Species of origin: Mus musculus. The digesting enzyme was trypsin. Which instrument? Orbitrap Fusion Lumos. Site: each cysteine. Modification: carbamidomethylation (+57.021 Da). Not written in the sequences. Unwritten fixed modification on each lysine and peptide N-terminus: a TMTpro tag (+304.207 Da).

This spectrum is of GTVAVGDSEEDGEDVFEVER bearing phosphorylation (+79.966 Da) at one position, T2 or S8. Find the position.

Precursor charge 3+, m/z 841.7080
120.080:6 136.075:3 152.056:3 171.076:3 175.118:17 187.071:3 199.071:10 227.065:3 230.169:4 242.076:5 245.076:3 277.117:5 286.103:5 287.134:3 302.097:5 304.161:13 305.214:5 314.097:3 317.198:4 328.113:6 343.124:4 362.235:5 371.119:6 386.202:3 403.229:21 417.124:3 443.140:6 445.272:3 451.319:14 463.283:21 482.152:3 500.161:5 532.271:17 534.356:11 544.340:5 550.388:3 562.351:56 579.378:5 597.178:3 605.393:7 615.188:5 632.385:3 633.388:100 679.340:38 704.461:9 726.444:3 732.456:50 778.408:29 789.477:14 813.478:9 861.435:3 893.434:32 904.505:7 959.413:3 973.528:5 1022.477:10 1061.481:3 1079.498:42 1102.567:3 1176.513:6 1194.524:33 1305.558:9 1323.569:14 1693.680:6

b(3) at 562.351, b(4) at 633.388 and b(5) at 732.456 can be matched with the modification on S8, but not with it on T2. Answer: S8 (GTVAVGDS[+79.9663]EEDGEDVFEVER).

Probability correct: 99%
Fragment assignments: 175.12 -> y(1), 304.16 -> y(2), 403.23 -> y(3), 532.27 -> y(4), 679.34 -> y(5), 778.41 -> y(6), 893.43 -> y(7), 1022.48 -> y(8), 1079.50 -> y(9), 1194.52 -> y(10), 1323.57 -> y(11), 362.24 -> b(1), 463.28 -> b(2), 562.35 -> b(3), 633.39 -> b(4), 732.46 -> b(5), 789.48 -> b(6), 904.51 -> b(7), 287.13 -> y(2)-NH3, 386.20 -> y(3)-NH3, 1061.48 -> y(9)-H2O, 1176.51 -> y(10)-H2O, 1305.56 -> y(11)-H2O, 1693.68 -> y(15)-H3PO4, 445.27 -> b(2)-H2O, 544.34 -> b(3)-H2O, 973.53 -> b(8)-H3PO4, 1102.57 -> b(9)-H3PO4, 534.36 -> a(3), 605.39 -> a(4), 704.46 -> a(5), 187.07 -> int GE, 227.07 -> int ED-H2O, 245.08 -> int ED, 277.12 -> int FE, 302.10 -> int EDG, 417.12 -> int DGED, 120.08 -> F immonium, 305.21 -> tag ion